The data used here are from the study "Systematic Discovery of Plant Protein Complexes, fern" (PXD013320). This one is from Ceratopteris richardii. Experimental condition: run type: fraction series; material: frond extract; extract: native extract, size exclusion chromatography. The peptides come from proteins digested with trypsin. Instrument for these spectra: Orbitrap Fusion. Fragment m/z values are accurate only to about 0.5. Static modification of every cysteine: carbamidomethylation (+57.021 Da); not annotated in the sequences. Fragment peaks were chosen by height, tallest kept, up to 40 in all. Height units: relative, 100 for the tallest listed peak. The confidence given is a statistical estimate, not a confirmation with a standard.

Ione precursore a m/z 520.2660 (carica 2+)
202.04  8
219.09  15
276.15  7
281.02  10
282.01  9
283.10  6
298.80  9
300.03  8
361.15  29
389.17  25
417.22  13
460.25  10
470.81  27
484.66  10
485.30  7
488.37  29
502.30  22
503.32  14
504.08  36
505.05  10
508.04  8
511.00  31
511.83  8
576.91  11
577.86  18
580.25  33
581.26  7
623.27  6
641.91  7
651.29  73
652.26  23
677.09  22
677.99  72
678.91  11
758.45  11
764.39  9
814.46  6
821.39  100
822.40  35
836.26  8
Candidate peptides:
* AM[+15.9949]GIAYNVGK (very strong, 99%)
Monoisotopic mass: 1038.5168 Da | Precursor mass error: +0.6 ppm | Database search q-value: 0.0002 | Species: Ceratopteris richardii | Measured neutral mass: 1038.517 Da | Residues whose order the peaks leave open: N7-V8, G9-K10
Labelled peaks: {"821.39": "y8", "651.29": "y6", "822.40": "y8 13C", "580.25": "y5", "511.00": "precursor-H2O 2+", "361.15": "a4", "389.17": "b4", "652.26": "y6 13C", "219.09": "b2", "417.22": "y4", "460.25": "b5", "484.66": "y9 2+", "764.39": "y7", "202.04": "b2-NH3", "836.26": "b8", "276.15": "b3", "581.26": "y5 13C", "623.27": "b6"}